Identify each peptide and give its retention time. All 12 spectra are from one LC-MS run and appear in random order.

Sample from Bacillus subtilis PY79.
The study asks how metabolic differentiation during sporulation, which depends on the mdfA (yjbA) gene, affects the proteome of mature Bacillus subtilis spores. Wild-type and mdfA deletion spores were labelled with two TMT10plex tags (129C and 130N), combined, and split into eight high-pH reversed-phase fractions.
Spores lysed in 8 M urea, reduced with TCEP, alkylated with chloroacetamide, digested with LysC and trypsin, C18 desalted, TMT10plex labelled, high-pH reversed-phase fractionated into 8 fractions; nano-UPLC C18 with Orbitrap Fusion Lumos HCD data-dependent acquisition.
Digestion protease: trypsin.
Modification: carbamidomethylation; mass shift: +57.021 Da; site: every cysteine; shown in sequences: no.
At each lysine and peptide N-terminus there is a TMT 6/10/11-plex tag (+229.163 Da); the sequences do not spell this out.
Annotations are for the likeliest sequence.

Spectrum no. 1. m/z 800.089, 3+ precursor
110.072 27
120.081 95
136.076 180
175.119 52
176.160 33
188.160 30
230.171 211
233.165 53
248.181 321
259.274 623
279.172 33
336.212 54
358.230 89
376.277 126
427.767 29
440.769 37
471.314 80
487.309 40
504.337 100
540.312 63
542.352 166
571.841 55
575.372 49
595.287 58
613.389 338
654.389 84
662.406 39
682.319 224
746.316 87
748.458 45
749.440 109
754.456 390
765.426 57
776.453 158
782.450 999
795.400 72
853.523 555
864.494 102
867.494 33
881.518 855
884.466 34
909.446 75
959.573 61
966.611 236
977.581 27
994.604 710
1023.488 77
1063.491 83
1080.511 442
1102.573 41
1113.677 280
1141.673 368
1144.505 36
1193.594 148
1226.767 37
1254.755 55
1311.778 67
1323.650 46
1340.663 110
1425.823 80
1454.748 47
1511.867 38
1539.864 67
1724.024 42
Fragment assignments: 120.081 imm(F) | 136.076 imm(Y) | 175.119 y1 | 230.171 tag ion | 279.172 b3^2+ | 540.312 b3-17 | 595.287 y5-64 | 654.389 b4 | 682.319 y6-64 | 746.316 y6 | 754.456 a5 | 765.426 b5-17 | 782.450 b5 | 795.400 y7-64 | 853.523 a6 | 864.494 b6-17 | 881.518 b6 | 909.446 y8-64 | 966.611 a7 | 977.581 b7-17 | 994.604 b7 | 1023.488 y9-64 | 1080.511 y10-64 | 1113.677 a8 | 1141.673 b8 | 1144.505 y10 | 1193.594 y11-64 | 1226.767 a9 | 1254.755 b9 | 1311.778 b10 | 1340.663 y12-64 | 1425.823 b11 | 1511.867 a12 | 1539.864 b12
Top hit: RGNPQVIFIGNNISSSYM(+15.99)R (prob. 99%)
Eluted at 59.4 min

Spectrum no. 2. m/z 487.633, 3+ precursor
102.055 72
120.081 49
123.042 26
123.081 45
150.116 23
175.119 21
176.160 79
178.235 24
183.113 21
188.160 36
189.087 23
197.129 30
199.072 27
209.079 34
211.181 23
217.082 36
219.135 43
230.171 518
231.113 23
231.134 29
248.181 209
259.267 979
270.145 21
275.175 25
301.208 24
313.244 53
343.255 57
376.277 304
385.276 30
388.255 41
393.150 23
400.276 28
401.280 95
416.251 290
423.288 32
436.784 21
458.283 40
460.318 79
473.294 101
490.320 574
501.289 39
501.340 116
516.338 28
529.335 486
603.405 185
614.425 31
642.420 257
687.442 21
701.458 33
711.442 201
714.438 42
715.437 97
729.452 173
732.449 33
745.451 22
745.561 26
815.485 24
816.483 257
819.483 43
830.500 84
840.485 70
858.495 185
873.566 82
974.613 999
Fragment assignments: 102.055 imm(E) | 189.087 internal SE-28 | 199.072 internal SE-18 | 217.082 internal SE | 230.171 tag ion | 376.277 y1 | 388.255 a1 | 416.251 b1 | 473.294 y2-17 | 490.320 y2 | 501.340 a2 | 529.335 b2 | 603.405 y3 | 614.425 a3 | 642.420 b3 | 701.458 a4 | 711.442 b4-18 | 714.438 y4-18 | 729.452 b4 | 732.449 y4 | 819.483 y5 | 830.500 a5 | 840.485 b5-18 | 858.495 b5
Top hit: WLLSELNK (prob. 99%)
Eluted at 86.6 min

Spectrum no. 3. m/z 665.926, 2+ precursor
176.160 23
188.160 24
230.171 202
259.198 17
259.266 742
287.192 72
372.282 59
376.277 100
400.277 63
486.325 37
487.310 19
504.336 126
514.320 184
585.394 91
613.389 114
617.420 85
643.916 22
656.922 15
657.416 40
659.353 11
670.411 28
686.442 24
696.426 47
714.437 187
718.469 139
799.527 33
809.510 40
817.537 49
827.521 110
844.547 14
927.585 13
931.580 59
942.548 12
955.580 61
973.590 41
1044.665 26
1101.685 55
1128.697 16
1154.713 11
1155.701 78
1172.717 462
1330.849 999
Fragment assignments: 230.171 tag ion | 259.198 a1 | 287.192 b1 | 372.282 a2 | 376.277 y1 | 400.277 b2 | 486.325 a3 | 487.310 y2-17 | 504.336 y2 | 514.320 b3 | 585.394 a4 | 613.389 b4 | 617.420 y3 | 656.922 p-18^2+ | 657.416 p-17^2+ | 686.442 a5 | 696.426 b5-18 | 714.437 b5 | 718.469 y4 | 799.527 y5-18 | 809.510 b6-18 | 817.537 y5 | 827.521 b6 | 927.585 a7 | 931.580 y6 | 955.580 b7 | 1044.665 y7 | 1330.849 p
Top hit: GLNVTIQK (prob. 99%)
Eluted at 54.4 min

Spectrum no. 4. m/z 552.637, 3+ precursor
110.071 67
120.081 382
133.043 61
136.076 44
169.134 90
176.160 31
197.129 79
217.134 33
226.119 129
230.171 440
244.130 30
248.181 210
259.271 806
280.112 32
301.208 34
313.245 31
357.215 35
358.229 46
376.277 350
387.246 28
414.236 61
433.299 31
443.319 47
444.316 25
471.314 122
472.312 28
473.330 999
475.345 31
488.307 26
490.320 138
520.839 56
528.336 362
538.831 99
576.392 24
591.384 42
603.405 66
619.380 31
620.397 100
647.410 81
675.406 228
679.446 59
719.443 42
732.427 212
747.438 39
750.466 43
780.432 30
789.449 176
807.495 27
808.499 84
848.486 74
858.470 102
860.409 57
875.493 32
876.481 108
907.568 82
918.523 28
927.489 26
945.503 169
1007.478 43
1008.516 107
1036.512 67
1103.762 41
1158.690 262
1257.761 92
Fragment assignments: 120.081 imm(F) | 133.043 imm(C(cam)) | 230.171 tag ion | 301.208 b1 | 358.229 b2 | 376.277 y1 | 443.319 a3 | 471.314 b3 | 473.330 y2 | 528.336 b4 | 620.397 y3 | 647.410 a5 | 675.406 b5 | 732.427 b6 | 780.432 y4 | 789.449 b7 | 848.486 a8 | 858.470 b8-18 | 876.481 b8 | 1008.516 a9 | 1036.512 b9
Top hit: AGIGFGGSCFPK (prob. 99%)
Eluted at 66.3 min

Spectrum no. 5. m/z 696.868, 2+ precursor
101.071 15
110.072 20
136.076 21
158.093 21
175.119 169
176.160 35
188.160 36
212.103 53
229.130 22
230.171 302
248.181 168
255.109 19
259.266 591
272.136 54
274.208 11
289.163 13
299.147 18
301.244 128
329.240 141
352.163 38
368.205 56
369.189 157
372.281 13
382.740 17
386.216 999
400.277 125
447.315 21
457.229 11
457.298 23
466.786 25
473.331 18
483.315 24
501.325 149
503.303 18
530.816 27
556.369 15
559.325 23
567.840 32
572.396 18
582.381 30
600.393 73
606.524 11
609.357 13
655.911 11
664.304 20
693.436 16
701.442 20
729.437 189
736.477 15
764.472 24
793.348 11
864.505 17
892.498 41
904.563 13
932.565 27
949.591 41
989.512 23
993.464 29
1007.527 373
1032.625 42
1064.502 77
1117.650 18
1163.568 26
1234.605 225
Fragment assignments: 136.076 imm(Y) | 158.093 y1-17 | 175.119 y1 | 212.103 internal PN | 230.171 tag ion | 272.136 y2-17 | 289.163 y2 | 301.244 a1 | 329.240 b1 | 368.205 y3-18 | 369.189 y3-17 | 372.281 a2 | 386.216 y3 | 400.277 b2 | 473.331 a3 | 483.315 b3-18 | 501.325 b3 | 572.396 a4 | 582.381 b4-18 | 600.393 b4 | 664.304 y5 | 701.442 a5 | 729.437 b5 | 793.348 y6 | 864.505 a6 | 892.498 b6 | 989.512 b7-18 | 993.464 y8 | 1007.527 b7 | 1064.502 y9
Top hit: VATVEYDPNR (prob. 99%)
Eluted at 37.7 min

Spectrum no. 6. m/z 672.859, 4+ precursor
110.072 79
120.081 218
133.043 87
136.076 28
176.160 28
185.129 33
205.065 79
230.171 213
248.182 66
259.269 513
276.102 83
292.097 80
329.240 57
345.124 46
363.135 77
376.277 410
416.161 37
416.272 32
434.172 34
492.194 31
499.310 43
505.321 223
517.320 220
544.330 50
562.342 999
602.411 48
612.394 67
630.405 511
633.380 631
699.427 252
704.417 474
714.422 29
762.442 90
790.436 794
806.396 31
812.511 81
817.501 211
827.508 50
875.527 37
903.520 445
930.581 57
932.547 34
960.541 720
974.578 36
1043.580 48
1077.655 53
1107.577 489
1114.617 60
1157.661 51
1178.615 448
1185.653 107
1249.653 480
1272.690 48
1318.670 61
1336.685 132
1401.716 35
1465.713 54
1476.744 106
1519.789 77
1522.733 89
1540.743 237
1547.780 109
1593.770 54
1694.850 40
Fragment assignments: 120.081 imm(F) | 133.043 imm(C(cam)) | 185.129 internal LA | 205.065 internal GM(+15.99) | 230.171 tag ion | 276.102 internal GM(+15.99)A | 292.097 internal SM(+15.99)G | 329.240 b1 | 363.135 internal ASM(+15.99)G | 376.277 y1 | 416.272 b2 | 499.310 b3-18 | 505.321 y2 | 517.320 b3 | 544.330 y3-18 | 562.342 y3 | 602.411 a4 | 612.394 b4-18 | 630.405 b4 | 633.380 y4 | 704.417 y5 | 762.442 a5 | 790.436 b5 | 817.501 y6 | 875.527 a6 | 903.520 b6 | 930.581 y7 | 932.547 a7 | 960.541 b7 | 1043.580 b8-64 | 1077.655 y8 | 1107.577 b8 | 1114.617 b9-64 | 1178.615 b9 | 1185.653 b10-64 | 1249.653 b10 | 1272.690 b11-64 | 1318.670 b11-18 | 1336.685 b11 | 1465.713 b12-18 | 1476.744 b13-64 | 1522.733 b13-18 | 1540.743 b13 | 1547.780 b14-64 | 1593.770 b14-18 | 1694.850 b15-64
Top hit: VSTICIGM(+15.99)AASM(+15.99)GAFLLAAGEK (prob. 99%)
Eluted at 94.0 min

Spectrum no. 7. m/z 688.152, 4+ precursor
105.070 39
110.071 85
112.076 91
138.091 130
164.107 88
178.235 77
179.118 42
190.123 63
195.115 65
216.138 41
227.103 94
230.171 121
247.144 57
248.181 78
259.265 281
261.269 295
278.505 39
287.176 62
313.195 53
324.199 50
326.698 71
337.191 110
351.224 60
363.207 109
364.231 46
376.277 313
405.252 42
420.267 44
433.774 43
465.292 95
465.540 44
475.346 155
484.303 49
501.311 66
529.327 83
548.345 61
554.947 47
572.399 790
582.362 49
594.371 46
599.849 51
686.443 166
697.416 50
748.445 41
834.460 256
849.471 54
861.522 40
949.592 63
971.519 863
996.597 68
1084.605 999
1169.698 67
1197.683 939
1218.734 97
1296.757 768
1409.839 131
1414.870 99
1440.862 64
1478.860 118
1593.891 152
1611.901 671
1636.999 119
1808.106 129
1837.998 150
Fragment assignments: 110.071 imm(H) | 227.103 internal PE | 230.171 tag ion | 376.277 y1 | 475.346 y2 | 572.399 y3 | 686.443 y4 | 834.460 b6 | 971.519 b7 | 1084.605 b8 | 1169.698 a9 | 1197.683 b9 | 1296.757 b10 | 1409.839 b11 | 1478.860 b12-18 | 1593.891 b13-18 | 1611.901 b13 | 1837.998 b15
Top hit: ADIFSAHLLVLSDPELLNPVK (prob. 99%)
Eluted at 109.2 min

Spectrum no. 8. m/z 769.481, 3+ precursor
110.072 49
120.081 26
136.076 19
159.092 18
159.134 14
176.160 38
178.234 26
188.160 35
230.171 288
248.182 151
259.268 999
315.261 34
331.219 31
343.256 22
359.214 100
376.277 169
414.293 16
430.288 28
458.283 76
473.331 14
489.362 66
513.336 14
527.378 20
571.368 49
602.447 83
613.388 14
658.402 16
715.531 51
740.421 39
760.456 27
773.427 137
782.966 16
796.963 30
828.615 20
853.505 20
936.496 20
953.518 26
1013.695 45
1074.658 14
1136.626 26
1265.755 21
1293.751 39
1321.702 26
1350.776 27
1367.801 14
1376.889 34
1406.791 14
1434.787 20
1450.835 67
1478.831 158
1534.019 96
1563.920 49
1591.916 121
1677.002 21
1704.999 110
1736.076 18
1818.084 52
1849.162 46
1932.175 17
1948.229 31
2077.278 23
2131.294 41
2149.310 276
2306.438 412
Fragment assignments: 136.076 imm(Y) | 230.171 tag ion | 331.219 a1 | 359.214 b1 | 376.277 y1 | 430.288 a2 | 458.283 b2 | 489.362 y2 | 571.368 b3 | 602.447 y3 | 658.402 b4 | 715.531 y4 | 773.427 b5 | 828.615 y5 | 936.496 b6 | 1013.695 y7 | 1265.755 a7 | 1293.751 b7 | 1350.776 b8 | 1450.835 a9 | 1478.831 b9 | 1534.019 y9 | 1563.920 a10 | 1591.916 b10 | 1677.002 a11 | 1704.999 b11 | 1736.076 y11 | 1818.084 b12 | 1849.162 y12 | 1948.229 y13 | 2306.438 p
Top hit: EVLSDYKGQLILIK (prob. 99%)
Eluted at 81.7 min

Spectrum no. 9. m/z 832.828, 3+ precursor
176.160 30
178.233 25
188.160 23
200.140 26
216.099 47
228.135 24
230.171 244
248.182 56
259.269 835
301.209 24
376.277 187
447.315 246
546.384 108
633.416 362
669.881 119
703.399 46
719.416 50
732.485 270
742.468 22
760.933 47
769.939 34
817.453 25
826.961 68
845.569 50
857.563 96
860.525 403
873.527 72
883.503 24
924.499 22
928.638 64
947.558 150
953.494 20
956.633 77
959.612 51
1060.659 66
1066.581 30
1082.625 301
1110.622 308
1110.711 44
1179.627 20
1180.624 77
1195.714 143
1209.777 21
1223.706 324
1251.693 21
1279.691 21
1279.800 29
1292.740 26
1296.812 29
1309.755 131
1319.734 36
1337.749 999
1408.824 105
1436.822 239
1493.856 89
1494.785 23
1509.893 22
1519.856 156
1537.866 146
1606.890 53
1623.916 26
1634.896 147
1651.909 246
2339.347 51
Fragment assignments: 200.140 internal LN-28 | 216.099 internal TN | 228.135 internal LN | 230.171 tag ion | 301.209 b1 | 376.277 y1 | 447.315 y2 | 546.384 y3 | 633.416 y4 | 732.485 y5 | 817.453 b11-18^2+ | 845.569 y6 | 860.525 b4 | 947.558 b5 | 959.612 y7 | 1060.659 y8 | 1082.625 a6 | 1110.622 b6 | 1195.714 a7 | 1223.706 b7 | 1309.755 a8 | 1319.734 b8-18 | 1337.749 b8 | 1408.824 a9 | 1436.822 b9 | 1519.856 b10-18 | 1537.866 b10 | 1623.916 a11 | 1634.896 b11-17 | 1651.909 b11
Top hit: ASKDSYLNVTNIVSVAK (prob. 99%)
Likely interfering peptide: KGVNVPGVSVNLPGITEK (3+), giving 857.563 b4 | 873.527 y6 | 956.633 b5 | 1110.711 b7 | 1209.777 b8 | 1296.812 b9
Eluted at 76.7 min

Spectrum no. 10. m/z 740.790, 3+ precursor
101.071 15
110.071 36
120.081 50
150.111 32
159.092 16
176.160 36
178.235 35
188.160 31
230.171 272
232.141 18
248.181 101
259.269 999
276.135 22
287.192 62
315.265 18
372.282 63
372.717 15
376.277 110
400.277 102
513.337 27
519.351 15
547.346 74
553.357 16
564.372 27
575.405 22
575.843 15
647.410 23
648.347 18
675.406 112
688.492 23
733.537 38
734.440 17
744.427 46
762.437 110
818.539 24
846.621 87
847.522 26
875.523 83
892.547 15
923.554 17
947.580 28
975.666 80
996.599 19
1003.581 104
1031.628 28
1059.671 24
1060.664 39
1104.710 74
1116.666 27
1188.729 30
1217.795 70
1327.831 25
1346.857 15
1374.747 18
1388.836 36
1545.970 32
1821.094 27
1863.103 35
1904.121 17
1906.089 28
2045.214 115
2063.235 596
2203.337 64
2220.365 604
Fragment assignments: 101.071 imm(Q) | 120.081 imm(F) | 230.171 tag ion | 287.192 b1 | 372.282 a2 | 376.277 y1 | 400.277 b2 | 519.351 a3 | 547.346 b3 | 647.410 a4 | 675.406 b4 | 733.537 y2 | 734.440 a5 | 744.427 b5-18 | 762.437 b5 | 846.621 y3 | 847.522 a6 | 875.523 b6 | 975.666 y4 | 1003.581 b7 | 1104.710 y5 | 1116.666 b8 | 1217.795 y6 | 1327.831 y7-18 | 1374.747 b10 | 1545.970 y9 | 1821.094 y11 | 2220.365 p
Top hit: GIFQSLQIEELKK (prob. 99%)
Eluted at 84.2 min

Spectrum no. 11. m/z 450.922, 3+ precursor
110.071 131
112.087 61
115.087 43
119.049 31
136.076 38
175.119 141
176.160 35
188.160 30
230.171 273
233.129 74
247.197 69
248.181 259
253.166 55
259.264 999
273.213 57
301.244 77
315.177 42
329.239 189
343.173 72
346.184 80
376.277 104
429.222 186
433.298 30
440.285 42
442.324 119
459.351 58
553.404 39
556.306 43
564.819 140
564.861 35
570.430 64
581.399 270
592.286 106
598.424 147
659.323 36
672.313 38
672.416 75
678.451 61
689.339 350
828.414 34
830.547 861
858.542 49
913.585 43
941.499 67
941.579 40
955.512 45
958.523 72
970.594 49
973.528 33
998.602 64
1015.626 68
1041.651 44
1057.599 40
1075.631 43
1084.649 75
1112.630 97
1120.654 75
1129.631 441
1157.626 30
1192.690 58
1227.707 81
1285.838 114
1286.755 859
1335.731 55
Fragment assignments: 112.087 imm(R-17) | 136.076 imm(Y) | 175.119 y1 | 230.171 tag ion | 301.244 a1 | 329.239 b1 | 346.184 y3 | 429.222 y4-64 | 442.324 b2 | 570.430 a3 | 581.399 b3-17 | 592.286 y5-64 | 598.424 b3 | 678.451 b4-17 | 689.339 y6-64 | 830.547 a5 | 858.542 b5 | 941.579 b6-64 | 958.523 y8-64 | 998.602 b7-64
Top hit: VLRPYM(+15.99)GNR (prob. 99%)
Eluted at 29.2 min

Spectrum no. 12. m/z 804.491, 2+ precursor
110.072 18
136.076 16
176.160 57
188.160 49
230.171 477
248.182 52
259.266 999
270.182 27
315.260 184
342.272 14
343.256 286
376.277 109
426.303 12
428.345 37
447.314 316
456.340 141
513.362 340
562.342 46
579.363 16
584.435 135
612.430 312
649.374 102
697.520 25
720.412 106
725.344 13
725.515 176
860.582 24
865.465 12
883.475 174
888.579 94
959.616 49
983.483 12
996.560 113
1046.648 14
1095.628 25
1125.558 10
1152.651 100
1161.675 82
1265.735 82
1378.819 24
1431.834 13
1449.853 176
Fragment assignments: 136.076 imm(Y) | 230.171 tag ion | 270.182 internal LGV | 315.260 a1 | 343.256 b1 | 376.277 y1 | 428.345 a2 | 447.314 y2 | 456.340 b2 | 513.362 b3 | 562.342 y3 | 584.435 a4 | 612.430 b4 | 649.374 y4 | 697.520 a5 | 720.412 y5 | 725.515 b5 | 860.582 a6 | 865.465 y6-18 | 883.475 y6 | 888.579 b6 | 959.616 b7 | 996.560 y7 | 1046.648 b8 | 1095.628 y8 | 1152.651 y9 | 1161.675 b9 | 1265.735 y10
Top hit: LLGVIYASDAK (prob. 99%)
Eluted at 79.9 min